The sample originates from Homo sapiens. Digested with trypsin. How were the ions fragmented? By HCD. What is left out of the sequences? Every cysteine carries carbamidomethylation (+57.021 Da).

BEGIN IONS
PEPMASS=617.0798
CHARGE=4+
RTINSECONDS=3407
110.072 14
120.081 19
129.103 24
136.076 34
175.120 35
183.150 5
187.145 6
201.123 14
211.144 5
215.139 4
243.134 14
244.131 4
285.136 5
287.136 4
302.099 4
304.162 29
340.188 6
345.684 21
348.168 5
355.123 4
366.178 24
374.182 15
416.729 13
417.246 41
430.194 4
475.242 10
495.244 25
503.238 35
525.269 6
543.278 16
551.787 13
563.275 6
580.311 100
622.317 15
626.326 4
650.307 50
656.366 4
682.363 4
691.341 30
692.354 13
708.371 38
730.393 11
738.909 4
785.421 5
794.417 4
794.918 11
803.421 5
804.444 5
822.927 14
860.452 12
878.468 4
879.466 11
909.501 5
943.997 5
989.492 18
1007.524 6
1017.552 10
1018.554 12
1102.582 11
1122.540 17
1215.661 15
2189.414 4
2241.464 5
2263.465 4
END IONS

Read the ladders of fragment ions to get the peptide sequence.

The precursor has m/z 617.0798 and charge 4+, which gives a neutral mass of 2464.290 Da.

y series, read from the C-terminus, starting from water plus a proton (19.018):
y1 175.120: +156.102 = R
y2 304.162: +129.042 = E
y3 417.246: +113.084 = L/I
y4 580.311: +163.065 = Y
y5 708.371: +128.060 = Q
y7 878.468: +170.097 = a gap that fits A + V, or G + L/I (order open)
y8 1007.524: +129.056 = E
y9 1122.540: +115.016 = D
The whole peptide (MH+) lies 1342.76 above the last y ion, matching a gap, not read here

b series, read from the N-terminus, starting from a proton (1.007):
b? 366.178: +365.171 = a gap, not read here
b? 503.238: +137.060 = H
b? 650.307: +147.069 = F
b? 860.452: +210.145 = a gap that fits L/I + P (order open)
b? 989.492: +129.040 = E
b? 1102.582: +113.090 = L/I
b? 1215.661: +113.079 = L/I

Joining the ladders at b 1215.661 and y 1122.540: 128.10 = K

Combined: [365.171 Da]HF[210.145 Da]ELLKDE[170.097 Da]QYLER. These steps give only the mass of each gap. Any L could be I.

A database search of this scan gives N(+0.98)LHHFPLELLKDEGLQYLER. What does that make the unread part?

365.171: N(+0.98)LH, 365.170 by calculation
210.145: PL, 210.137 by calculation
170.097: GL, 170.106 by calculation
Total: 2464.275 Da calculated, 2464.290 Da from the precursor.

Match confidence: 99%
Annotated peaks:
ion	m/z
imm(H)	110.07
imm(F)	120.08
imm(Y)	136.08
y1+	175.12
internal PL-CO	183.15
a2+	201.12
internal PL	211.14
internal LE-CO	215.14
internal LE	243.13
internal KD	244.13
internal HF	285.14
y2-NH3+	287.14
internal DEG	302.10
y2+	304.16
internal PLE	340.19
y5-H2O++	345.68
b3-H2O+	348.17
b3+	366.18
b6++	374.18
y3+	417.25
internal KDEG	430.19
a4+	475.24
b8++	495.24
b4+	503.24
b9-NH3++	543.28
b9++	551.79
y4-NH3+	563.28
y4+	580.31
b5+	650.31
y11++	682.36
y5-NH3+	691.34
y5+	708.37
y12-NH3++	730.39
y12++	738.91
b13-H2O++	785.42
b13++	794.42
y13-NH3++	794.92
y13++	803.42
b14++	822.93
b7+	860.45
y7+	878.47
b15++	879.47
b8+	989.49
y8+	1007.52
b9+	1102.58
y9+	1122.54
b10+	1215.66